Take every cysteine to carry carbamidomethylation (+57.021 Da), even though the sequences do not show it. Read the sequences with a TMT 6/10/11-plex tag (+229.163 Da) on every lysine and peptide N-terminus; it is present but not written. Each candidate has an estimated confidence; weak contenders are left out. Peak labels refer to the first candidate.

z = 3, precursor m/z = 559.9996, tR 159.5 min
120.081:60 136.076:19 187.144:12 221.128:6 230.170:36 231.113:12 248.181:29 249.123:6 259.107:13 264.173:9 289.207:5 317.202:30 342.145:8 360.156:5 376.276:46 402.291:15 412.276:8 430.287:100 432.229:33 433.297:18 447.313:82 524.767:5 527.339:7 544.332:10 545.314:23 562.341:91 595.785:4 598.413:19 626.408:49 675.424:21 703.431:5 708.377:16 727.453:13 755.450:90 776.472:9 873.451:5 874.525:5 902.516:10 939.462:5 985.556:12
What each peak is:
376.276 y1 +K
447.313 y2 +A
562.341 y3 +D
675.424 y4 +I
776.472 y5 +T
317.202 b1 +S
430.287 b2 +L
527.339 b3 +P
626.408 b4 +V
755.450 b5 +E
902.516 b6 +F
544.332 y3-H2O
545.314 y3-NH3
412.276 b2-H2O
985.556 b7-H2O
289.207 a1
402.291 a2
598.413 a4
727.453 a5
874.525 a6
221.128 FT-CO internal
231.113 FT-H2O internal
249.123 FT internal
120.081 immonium F
230.170 intact tag
Assignment: SLPVEFTIDAK - firm
Formula: C72[13C]8H130N14[15N]2O22; Monoisotopic mass: 1676.9755 Da; Mass error: +0.9 ppm; Matched intensity: 80%; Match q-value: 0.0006; Protein match: Filamin-A (FLNA, P21333); Protein's organism: Homo sapiens; Peptide ends: one end was not made by the enzyme

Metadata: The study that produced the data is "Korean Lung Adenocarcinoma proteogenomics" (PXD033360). Origin (species): Homo sapiens. Sample details: material: lung tissue; clinical group: never-smoker lung adenocarcinoma without EGFR or ALK alteration; extract: tryptic peptides, high-pH reversed-phase fraction, global proteome; fraction: 4. Cleavage enzyme: trypsin. The mass spectrometer used was Q Exactive, with HCD as the fragmentation method.